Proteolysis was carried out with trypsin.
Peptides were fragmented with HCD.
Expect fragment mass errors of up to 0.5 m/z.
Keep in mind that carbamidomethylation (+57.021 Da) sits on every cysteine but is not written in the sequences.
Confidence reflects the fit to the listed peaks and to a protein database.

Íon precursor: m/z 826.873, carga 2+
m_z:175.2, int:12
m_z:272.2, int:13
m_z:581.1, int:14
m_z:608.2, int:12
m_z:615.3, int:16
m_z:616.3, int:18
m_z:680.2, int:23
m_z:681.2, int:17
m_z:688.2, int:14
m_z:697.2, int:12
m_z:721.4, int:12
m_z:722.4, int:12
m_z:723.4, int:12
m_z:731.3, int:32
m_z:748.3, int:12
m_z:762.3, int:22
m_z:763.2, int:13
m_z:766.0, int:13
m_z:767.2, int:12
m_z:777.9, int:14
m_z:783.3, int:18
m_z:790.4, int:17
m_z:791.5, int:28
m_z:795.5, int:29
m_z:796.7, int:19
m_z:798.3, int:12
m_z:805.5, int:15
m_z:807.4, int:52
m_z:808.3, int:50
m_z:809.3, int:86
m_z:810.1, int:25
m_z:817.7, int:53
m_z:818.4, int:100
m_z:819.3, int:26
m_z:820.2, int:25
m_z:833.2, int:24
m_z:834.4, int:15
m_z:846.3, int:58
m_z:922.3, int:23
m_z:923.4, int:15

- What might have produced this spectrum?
  ARGSEDDDAQAQHPR
Confidence: confident, 99%

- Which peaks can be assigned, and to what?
  175.2 = y1 | 272.2 = y2 | 608.2 = y5 | 616.3 = b6 | 731.3 = b7 | 790.4 = y7-NH3 | 791.5 = y14++ | 807.4 = y7 | 817.7 = p-H2O++ | 846.3 = b8 | 922.3 = y8 | 923.4 = y8 13C